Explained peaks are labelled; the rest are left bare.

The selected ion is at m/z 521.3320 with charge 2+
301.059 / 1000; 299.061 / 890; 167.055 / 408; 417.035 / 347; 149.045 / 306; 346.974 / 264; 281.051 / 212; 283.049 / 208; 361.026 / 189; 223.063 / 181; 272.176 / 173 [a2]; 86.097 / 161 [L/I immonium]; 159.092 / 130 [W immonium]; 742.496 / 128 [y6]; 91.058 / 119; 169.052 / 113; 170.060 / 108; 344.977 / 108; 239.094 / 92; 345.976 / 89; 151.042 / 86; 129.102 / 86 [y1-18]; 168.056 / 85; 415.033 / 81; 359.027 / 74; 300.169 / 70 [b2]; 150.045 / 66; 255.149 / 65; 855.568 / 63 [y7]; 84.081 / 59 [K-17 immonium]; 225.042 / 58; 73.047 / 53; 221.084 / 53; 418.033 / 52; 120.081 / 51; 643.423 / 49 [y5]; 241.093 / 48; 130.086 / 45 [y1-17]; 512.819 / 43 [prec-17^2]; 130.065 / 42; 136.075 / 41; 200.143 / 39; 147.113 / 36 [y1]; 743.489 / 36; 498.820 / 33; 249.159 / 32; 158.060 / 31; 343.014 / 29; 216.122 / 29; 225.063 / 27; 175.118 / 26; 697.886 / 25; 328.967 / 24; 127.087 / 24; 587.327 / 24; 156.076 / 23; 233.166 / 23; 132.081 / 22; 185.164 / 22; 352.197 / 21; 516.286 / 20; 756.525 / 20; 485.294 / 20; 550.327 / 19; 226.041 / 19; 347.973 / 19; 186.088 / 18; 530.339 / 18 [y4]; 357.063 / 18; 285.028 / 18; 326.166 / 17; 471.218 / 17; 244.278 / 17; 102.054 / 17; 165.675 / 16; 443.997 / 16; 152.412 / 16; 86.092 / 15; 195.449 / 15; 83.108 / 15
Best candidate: WLVLRINK, 0.90
Modified residues: none
Molecular formula: C50H84N14O10
Calculated monoisotopic mass: 1040.6495 Da

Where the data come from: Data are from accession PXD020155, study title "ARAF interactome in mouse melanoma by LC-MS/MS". Taxon: Mus musculus. Sample details: strain: NRAS-mutated mouse melanoma cells; material: cultured melanoma cells; medium: HAM F-12 with 10% fetal bovine serum; extract: anti-ARAF immunoprecipitation, on-bead tryptic digest. Proteins were digested with trypsin. Mass spectrometer Q Exactive HF-X, fragmentation HCD.